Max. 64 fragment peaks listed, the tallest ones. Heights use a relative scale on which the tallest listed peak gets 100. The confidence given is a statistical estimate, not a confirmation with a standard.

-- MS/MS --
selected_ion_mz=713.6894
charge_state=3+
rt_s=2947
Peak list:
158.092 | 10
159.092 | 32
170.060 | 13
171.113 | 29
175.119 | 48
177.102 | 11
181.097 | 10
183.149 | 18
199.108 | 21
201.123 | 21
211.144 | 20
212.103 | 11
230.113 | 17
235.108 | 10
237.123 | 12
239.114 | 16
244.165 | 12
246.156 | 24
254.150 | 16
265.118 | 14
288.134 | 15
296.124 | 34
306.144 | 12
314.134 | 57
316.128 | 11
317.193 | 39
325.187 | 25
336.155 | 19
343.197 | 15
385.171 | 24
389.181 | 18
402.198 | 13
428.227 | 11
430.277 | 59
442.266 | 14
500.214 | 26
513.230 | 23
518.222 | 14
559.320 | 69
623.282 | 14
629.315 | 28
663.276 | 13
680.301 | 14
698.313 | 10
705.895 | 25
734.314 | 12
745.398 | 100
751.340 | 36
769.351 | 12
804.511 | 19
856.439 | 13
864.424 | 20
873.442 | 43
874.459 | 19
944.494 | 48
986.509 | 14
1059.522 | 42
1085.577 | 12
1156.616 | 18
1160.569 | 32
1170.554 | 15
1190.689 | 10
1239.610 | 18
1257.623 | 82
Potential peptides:
- QTGFTYALPTDAQWEIAAR, 99%
Modifications: none | Calculated monoisotopic mass: 2138.0433 Da | Matched intensity: 73% | Bonds covered: 13 of 18 | From protein: Exported protein (VSAL_II0821, B6ES89) | Location: 506-524 | Species: Aliivibrio salmonicida
Annotated peaks:
y6 745.398
y11 1257.623
y5 559.320
y4 430.277
int PTD 314.134
y8 944.494
y1 175.119
y9 1059.522
y3 317.193
b7-H2O 751.340
int PTD-H2O 296.124
y10 1160.569
Imm-W 159.092
int PT-CO 171.113
y11 2+ 629.315
int PTDA 385.171
y2 246.156
int PTDAQ 513.230
int PT 199.108
b8-H2O 864.424
int LP 211.144
int TYA 336.155
y11-H2O 1239.610
int LP-CO 183.149
b2 230.113
int WE-CO 288.134
b6-H2O 680.301
int TY 265.118
b5-NH3 518.222
y7-NH3 856.439
b7 769.351
int TGF 306.144
int TY-CO 237.123
int WE 316.128
y7-H2O 2+ 428.227
b2-H2O 212.103
y1-NH3 158.092
int PT-H2O 181.097
int YA 235.108
b6 698.313

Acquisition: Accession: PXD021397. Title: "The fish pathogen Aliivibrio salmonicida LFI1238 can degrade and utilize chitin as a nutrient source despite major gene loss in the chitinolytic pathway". Source species: Aliivibrio salmonicida LFI1238. Recorded for this sample: strain: LFI1238; medium: minimal medium with 1% beta-chitin as sole carbon source; time: mid-exponential phase. Proteolytic enzyme: trypsin. MS/MS on Q Exactive, fragmentation by HCD.